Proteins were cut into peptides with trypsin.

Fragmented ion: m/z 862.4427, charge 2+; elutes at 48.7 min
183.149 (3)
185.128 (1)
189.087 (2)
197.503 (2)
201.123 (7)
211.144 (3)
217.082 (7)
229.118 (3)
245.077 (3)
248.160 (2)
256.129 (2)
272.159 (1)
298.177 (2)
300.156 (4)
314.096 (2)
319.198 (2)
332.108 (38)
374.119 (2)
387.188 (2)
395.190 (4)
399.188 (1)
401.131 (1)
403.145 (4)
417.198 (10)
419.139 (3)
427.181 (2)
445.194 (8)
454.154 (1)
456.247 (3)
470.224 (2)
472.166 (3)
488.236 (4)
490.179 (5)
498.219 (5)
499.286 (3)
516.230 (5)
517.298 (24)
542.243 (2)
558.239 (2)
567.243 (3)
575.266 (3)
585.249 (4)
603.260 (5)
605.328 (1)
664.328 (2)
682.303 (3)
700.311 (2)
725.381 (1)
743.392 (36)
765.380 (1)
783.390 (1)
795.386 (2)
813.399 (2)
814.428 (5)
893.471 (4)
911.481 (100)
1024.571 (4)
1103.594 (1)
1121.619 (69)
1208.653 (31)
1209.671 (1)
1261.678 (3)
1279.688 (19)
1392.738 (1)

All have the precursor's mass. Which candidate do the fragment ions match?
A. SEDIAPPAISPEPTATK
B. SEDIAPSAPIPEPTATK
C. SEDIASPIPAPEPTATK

C. Matched fragment ions of the b and y series: 10 for A, 12 for B and 18 for C.

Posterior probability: 99%
Peak annotations: 183.15 int. PI-CO; 185.13 int. IA; 189.09 a2+; 201.12 int. DI-CO; 211.14 int. PI; 217.08 b2+; 229.12 int. DI; 245.08 int. ED; 248.16 y2+; 256.13 int. ASP; 272.16 int. IAS; 298.18 int. SPI; 300.16 int. DIA; 314.10 b3-H2O+; 319.20 y3+; 332.11 b3+; 387.19 int. DIAS; 395.19 int. PAPE; 399.19 int. EPTA; 417.20 a4+; 427.18 b4-H2O+; 445.19 b4+; 456.25 y9++; 488.24 a5+; 498.22 b5-H2O+; 499.29 y5-H2O+; 516.23 b5+; 517.30 y5+; 575.27 a6+; 585.25 b6-H2O+; 603.26 b6+; 605.33 int. PIPAPE; 682.30 b7-H2O+; 700.31 b7+; 725.38 y7-H2O+; 743.39 y7+; 795.39 b8-H2O+; 813.40 b8+; 814.43 y8+; 893.47 y9-H2O+; 911.48 y9+; 1024.57 y10+; 1121.62 y11+; 1208.65 y12+; 1261.68 y13-H2O+; 1279.69 y13+